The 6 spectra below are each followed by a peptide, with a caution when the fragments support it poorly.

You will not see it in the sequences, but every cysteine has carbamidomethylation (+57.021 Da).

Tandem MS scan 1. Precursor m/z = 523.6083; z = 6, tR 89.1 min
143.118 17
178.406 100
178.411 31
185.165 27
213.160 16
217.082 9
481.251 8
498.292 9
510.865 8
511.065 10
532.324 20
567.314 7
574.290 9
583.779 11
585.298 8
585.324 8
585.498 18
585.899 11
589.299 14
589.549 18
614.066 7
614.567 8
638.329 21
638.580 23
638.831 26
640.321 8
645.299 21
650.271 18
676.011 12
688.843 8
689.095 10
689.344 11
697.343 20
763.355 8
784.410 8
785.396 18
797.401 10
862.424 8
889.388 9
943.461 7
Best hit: KKVLGIDSP(ox)VSELCSLNINMHHDPFLR picked at isotope +1
How sure: 0.60
Close rivals: none close
Fragment matches:
y(4) 532.324
y(6) +HD 784.410
y(9)++ +NMH 583.779
y(10)++ +I 640.321
y(11)++ +N 697.343
y(13)++ +SL 797.401

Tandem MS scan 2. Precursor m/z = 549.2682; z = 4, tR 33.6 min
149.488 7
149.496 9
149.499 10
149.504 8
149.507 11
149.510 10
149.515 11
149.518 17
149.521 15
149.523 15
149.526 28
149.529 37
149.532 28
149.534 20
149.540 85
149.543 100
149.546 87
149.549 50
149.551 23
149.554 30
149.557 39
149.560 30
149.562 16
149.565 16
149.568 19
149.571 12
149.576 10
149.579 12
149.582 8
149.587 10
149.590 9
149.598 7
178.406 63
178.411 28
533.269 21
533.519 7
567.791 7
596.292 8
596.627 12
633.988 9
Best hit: no reliable match

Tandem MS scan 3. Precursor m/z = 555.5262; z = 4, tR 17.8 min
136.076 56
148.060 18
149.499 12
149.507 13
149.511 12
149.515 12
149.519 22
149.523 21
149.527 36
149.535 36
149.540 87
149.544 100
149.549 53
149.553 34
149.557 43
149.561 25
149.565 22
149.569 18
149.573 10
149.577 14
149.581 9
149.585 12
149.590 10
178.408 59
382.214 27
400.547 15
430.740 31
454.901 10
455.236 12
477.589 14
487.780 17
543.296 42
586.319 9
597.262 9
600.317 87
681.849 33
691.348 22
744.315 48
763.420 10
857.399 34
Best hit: RLEIHGGPPQNYIASHTAEE
How sure: 0.90
Close rivals: none close
Elemental formula: C96H147N29O32
Termini: one end was not made by the enzyme
Order taken from the database: R1-G7, P9-Q10, A14-E19
Fragment matches:
y(1) +E 148.060
y(7) 744.315
y(8) +I 857.399
b(7) 763.420
b(7)++ 382.214
b(8)++ +P 430.740
b(10)++ +PQ 543.296
b(11)++ +N 600.317
b(11)+++ 400.547
b(12)++ +Y 681.849
b(12)+++ 454.901
b(19)+++ 691.348
Y immonium 136.076
b(12)+++ 13C 455.236

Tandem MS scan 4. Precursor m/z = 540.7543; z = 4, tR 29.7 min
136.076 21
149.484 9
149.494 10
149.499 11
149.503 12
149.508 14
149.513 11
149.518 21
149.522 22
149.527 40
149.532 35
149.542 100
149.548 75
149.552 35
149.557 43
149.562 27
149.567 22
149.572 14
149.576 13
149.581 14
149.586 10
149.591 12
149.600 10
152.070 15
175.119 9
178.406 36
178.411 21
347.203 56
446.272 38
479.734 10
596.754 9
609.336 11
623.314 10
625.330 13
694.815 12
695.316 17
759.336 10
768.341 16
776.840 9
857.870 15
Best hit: none found

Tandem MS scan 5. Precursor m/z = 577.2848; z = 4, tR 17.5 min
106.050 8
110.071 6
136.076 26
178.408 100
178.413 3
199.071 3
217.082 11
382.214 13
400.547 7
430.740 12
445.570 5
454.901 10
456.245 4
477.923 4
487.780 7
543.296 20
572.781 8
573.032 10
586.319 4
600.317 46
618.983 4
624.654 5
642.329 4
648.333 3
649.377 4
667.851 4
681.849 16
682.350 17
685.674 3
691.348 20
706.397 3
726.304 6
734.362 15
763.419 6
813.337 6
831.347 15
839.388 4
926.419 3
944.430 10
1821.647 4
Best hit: RLEIHGGPPQNYIASHTAEES
How sure: 0.99
Close rivals: none close
Elemental formula: C99H152N30O34
Termini: one end was not made by the enzyme
Order taken from the database: R1-H5, P9-Q10, A14-T17
Fragment matches:
y(1) +S 106.050
y(8) 831.347
y(9) +I 944.430
b(5) 649.377
b(6) +G 706.397
b(7) +G 763.419
b(7)++ 382.214
b(8)++ +P 430.740
b(10)++ +PQ 543.296
b(11)++ +N 600.317
b(11)+++ 400.547
b(12)++ +Y 681.849
b(12)+++ 454.901
b(17)+++ 624.654
b(18)+++ +A 648.333
b(19)+++ +E 691.348
b(20)+++ +E 734.362
y(2)-H2O 217.082
y(8)-H2O 813.337
y(9)-H2O 926.419
precursor-H2O++++ 572.781
precursor-NH3++++ 573.032
H immonium 110.071
Y immonium 136.076
b(12)++ 13C 682.350

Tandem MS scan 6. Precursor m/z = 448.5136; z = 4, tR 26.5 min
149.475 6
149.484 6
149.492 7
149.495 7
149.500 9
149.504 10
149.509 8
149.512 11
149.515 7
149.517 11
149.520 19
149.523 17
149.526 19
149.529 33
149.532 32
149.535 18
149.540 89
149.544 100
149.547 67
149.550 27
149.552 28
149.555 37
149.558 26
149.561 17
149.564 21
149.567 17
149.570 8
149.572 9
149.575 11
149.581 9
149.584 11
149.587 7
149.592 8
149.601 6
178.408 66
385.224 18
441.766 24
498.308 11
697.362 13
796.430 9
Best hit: TLRPGGDVLLGINGRPR
How sure: 0.90
Close rivals: none close
Elemental formula: C77H135N27O22
Termini: one end was not made by the enzyme
Order taken from the database: T1-D7, G11-R17
Fragment matches:
y(7)++ 385.224
y(8)++ +L 441.766
y(9)++ +L 498.308
b(7) 697.362
b(8) +V 796.430

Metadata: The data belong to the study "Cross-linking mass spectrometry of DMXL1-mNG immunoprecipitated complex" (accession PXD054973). Sample species: Homo sapiens. Anti-mNG nanobody bead immunoprecipitation, on-bead DSSO cross-linking, LysC/trypsin digestion, SCX fractionation into 11 pooled fractions plus unfractionated; C18 90-min gradient, Orbitrap Fusion Lumos with FAIMS Pro, stepped HCD MS2. Conditions of this sample: strain: U2OS; material: cells; genotype: DMXL1-mNeonGreen tagged; extract: anti-mNeonGreen immunoprecipitate, DSSO cross-linked peptides. The digesting enzyme was trypsin. Mass spectrometer: Orbitrap Fusion Lumos. Fragmentation method: HCD.